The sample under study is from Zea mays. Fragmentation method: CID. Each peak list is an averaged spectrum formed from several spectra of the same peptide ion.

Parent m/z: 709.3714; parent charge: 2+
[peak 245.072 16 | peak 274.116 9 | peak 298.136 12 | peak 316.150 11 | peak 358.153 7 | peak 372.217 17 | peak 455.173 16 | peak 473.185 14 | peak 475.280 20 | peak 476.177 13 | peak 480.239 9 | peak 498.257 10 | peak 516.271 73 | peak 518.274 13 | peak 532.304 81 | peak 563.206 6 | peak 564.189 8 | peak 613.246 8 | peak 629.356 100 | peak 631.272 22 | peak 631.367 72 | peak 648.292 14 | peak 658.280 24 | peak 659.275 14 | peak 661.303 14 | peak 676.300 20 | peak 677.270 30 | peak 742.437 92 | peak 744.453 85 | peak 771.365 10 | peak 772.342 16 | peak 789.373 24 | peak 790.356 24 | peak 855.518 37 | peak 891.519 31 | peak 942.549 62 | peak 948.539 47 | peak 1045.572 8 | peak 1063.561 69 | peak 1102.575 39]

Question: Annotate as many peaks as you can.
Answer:
  372.217 y4
  516.271 y6
  629.356 y7
  742.437 y8
  855.518 y9
  942.549 y10
  1102.575 y11
  316.150 b3
  476.177 b4
  563.206 b5
  676.300 b6
  789.373 b7
  498.257 y6-18
  298.136 b3-18
  658.280 b6-18
  771.365 b7-18
  648.292 a6
  274.116 int(LC[+57.0215])
  659.275 b6-18+i

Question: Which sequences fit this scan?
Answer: DSLC[+57.0215]SLILGSPAGK - 0.99

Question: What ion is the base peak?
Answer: The identity of the m/z 629.356 peak is y7: the last 7 residues (LGSPAGK), charge 1+.

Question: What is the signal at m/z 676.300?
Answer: The identity of the m/z 676.300 peak is b6: the first 6 residues (DSLCSL), charge 1+.

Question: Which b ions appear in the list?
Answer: b3, b4, b5, b6 and b7.

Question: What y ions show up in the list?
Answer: y4, y6, y7, y8, y9, y10 and y11.